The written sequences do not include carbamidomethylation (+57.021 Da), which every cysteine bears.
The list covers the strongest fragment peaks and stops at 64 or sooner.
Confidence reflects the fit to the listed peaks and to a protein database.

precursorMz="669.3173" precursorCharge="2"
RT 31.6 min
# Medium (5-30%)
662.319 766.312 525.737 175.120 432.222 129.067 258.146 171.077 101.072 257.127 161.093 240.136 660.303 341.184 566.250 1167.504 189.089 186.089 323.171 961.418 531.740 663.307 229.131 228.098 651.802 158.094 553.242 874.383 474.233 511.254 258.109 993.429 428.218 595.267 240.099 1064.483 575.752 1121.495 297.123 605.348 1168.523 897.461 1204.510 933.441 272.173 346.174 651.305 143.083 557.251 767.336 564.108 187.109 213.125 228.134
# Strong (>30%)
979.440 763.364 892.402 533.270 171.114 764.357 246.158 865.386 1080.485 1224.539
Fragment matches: {"y9+": 979.44, "y7+": 763.36, "y8+": 892.40, "y5+": 533.27, "b2+": 171.11, "y2+": 246.16, "y10+": 1080.49, "y12+": 1224.54, "y6+": 662.32, "y1+": 175.12, "y4+": 432.22, "b3+": 258.15, "internal ST-H2O": 171.08, "internal ST-CO": 161.09, "b3-H2O+": 240.14, "b4-H2O+": 341.18, "internal ST": 189.09, "y9-H2O+": 961.42, "y10-H2O++": 531.74, "y2-NH3+": 229.13, "y1-NH3+": 158.09, "internal GEA": 258.11, "b5-H2O+": 428.22, "internal GEA-H2O": 240.10, "y11-NH3++": 575.75}
Interpretation: LGSTSETETGEAR
Conf.: 0.99
PTMs: none
Formula: C52H88N16O25
Calculated monoisotopic mass: 1336.6107 Da
Precursor error: +7.0 ppm
Cleavages seen: 11 of 12
Organism: Homo sapiens
Neutral mass: 1336.620 Da
Residues the ladder does not order: G10-E11

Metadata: In terms of species, the sample is from Homo sapiens. Conditions of this sample: method: Q Exactive, LC-MS/MS. Fragmentation technique: HCD.